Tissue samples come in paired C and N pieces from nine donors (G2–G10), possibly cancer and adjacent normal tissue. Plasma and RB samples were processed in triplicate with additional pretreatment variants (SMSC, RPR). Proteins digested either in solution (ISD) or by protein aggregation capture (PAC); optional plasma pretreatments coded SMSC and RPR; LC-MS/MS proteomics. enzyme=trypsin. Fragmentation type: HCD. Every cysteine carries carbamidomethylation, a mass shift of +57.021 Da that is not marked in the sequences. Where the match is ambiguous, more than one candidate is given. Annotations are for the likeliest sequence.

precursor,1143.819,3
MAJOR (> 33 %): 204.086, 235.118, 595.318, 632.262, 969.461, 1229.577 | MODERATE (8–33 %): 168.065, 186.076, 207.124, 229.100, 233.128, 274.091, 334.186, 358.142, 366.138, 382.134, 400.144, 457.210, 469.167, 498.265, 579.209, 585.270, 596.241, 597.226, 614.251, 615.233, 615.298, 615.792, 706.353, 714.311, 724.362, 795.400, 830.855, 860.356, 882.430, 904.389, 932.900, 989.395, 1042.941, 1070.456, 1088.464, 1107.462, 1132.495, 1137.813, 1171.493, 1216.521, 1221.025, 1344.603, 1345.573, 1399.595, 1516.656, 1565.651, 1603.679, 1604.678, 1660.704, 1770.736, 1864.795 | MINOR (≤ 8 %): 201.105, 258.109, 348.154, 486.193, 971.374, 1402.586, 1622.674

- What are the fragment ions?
  498.265 (y5); 595.318 (y6); 724.362 (y7); 795.400 (y8); 882.430 (y9); 969.461 (y10); 1229.577 (y12); 1344.603 (y13); 1516.656 (y15); 1603.679 (y16); 1660.704 (y17); 830.855 (y17++); 904.389 (y18++); 1864.795 (y19); 932.900 (y19++); 1042.941 (y21++); 1107.462 (y22++); 1171.493 (y23++); 1221.025 (y24++); 1399.595 (y27++); 632.262 (b7); 860.356 (b9); 989.395 (b10); 1088.464 (b11); 1216.521 (b12); 1345.573 (b13); 1402.586 (b14); 1565.651 (b15); 1622.674 (b16); 706.353 (y7-H2O); 400.144 (b5-NH3); 486.193 (b6-H2O); 614.251 (b7-H2O); 615.233 (b7-NH3); 1070.456 (b11-H2O); 1137.813 (p-H2O+++); 201.105 (internal PM-CO); 207.124 (internal PH-CO); 229.100 (internal PM); 235.118 (internal PH); 258.109 (internal QE); 334.186 (internal PHV); 348.154 (internal PYS); 358.142 (internal PME); 457.210 (internal PMEV); 585.270 (internal PMEVQ); 714.311 (internal PMEVQE); 1604.678 (y16 isotope)

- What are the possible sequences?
  QGSGSSQPMEVQEGYGFGSGDDPYSSAEPHVSGV (confident, 98%)

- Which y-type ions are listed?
  y5, y6, y7, y8, y9, y10, y12, y13, y15, y16, y17, y18, y19, y21, y22, y23, y24 and y27.

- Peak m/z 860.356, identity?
  m/z 860.356 is identified as b9, representing the first 9 residues (QGSGSSQPM), charge 1+.

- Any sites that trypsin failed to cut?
  No, none.

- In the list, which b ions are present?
  b7, b9, b10, b11, b12, b13, b14, b15 and b16.